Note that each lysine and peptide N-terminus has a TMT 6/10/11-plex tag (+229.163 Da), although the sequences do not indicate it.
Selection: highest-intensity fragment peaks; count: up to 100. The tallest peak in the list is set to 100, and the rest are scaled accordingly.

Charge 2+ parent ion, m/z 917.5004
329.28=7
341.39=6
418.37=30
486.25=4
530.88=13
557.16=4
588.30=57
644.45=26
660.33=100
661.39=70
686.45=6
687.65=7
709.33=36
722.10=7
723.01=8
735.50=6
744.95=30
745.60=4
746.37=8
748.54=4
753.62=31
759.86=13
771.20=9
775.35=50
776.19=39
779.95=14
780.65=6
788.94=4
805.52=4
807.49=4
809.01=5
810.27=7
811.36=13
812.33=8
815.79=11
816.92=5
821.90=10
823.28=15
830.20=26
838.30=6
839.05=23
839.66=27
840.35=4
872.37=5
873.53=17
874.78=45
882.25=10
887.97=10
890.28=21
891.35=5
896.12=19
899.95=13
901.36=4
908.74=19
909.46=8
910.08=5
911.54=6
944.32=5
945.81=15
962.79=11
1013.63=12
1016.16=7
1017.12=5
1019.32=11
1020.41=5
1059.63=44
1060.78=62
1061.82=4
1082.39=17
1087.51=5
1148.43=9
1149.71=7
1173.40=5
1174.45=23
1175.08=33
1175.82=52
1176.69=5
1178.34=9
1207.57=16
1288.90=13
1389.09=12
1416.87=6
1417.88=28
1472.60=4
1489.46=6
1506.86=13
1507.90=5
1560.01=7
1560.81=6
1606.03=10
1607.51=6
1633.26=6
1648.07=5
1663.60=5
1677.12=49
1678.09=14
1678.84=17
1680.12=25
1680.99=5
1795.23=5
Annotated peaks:
y4: 418.37
y6 +IE: 660.33
y7 +D: 775.35
y8 +D: 890.28
y9 +E: 1019.32
y10 +E: 1148.43
y11(2+) +K: 753.62
b2 +VK: 686.45
b5 +EED: 1059.63
b6 +D: 1174.45
b6(2+): 588.30
b7(2+) +I: 644.45
b8 +E: 1416.87
b8(2+): 709.33
b10(2+) +AA: 779.95
y8-H2O: 872.37
p-H2O(2+): 908.74
y8 iso1: 891.35
y9 iso1: 1020.41
Peptide: VKEEDDIEAATR (99%)
Elemental formula: C72[13C]8H134N18[15N]2O28
Error: -1.3 ppm
Explained intensity: 32%
Bond coverage: 9 of 11
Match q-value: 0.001
Precursor neutral mass: 1832.986 Da
Stretches of unproven order: T11-R12

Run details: The proteins were cleaved with trypsin. Setup: Orbitrap Fusion Lumos, CID. Expect fragment mass errors of up to 0.5 m/z.